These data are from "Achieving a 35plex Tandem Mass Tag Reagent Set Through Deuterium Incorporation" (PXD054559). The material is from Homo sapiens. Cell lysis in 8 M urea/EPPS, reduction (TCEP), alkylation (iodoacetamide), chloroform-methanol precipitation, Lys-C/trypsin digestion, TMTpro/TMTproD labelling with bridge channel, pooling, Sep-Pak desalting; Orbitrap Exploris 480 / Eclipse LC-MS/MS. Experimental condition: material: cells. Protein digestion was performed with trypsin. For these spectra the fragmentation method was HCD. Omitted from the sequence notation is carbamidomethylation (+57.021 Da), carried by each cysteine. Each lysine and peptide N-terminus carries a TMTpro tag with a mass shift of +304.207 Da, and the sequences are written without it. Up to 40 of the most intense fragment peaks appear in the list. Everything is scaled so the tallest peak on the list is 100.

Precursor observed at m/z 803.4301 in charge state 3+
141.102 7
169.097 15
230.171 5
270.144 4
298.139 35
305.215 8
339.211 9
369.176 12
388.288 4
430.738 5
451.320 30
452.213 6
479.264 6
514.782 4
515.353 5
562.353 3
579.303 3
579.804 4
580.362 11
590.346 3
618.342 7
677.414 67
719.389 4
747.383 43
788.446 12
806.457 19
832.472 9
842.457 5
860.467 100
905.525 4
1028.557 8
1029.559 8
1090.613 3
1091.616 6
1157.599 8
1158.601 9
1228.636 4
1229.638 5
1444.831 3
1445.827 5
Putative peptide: PSEELPAEATSSVEPEK 99%
PTMs: only the fixed ones
Chemical formula: C92[13C]14H172N20[15N]4O38
Monoisotopic mass: 2407.2615 Da
Explained intensity: 88%
Bonds covered: 11 of 16
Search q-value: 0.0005
Protein's organism: Homo sapiens
Order taken from the database: P1-E3, P6-A7, T10-S12
Assignments:
141.102 7 internal PA-CO
169.097 15 internal PA
230.171 5 ?
270.144 4 ?
298.139 35 internal PAE
305.215 8 cleaved tag
339.211 9 y3 2+
369.176 12 internal PAEA
388.288 4 ?
430.738 5 ?
451.320 30 y1
452.213 6 ?
479.264 6 ?
514.782 4 ?
515.353 5 ?
562.353 3 y2-H2O
579.303 3 ?
579.804 4 ?
580.362 11 y2
590.346 3 a3
618.342 7 b3
677.414 67 y3
719.389 4 a4
747.383 43 b4
788.446 12 y4-H2O
806.457 19 y4
832.472 9 a5
842.457 5 b5-H2O
860.467 100 b5
905.525 4 y5
1028.557 8 b7
1029.559 8 b7 M+1
1090.613 3 ?
1091.616 6 ?
1157.599 8 b8
1158.601 9 b8 M+1
1228.636 4 b9
1229.638 5 b9 M+1
1444.831 3 ?
1445.827 5 ?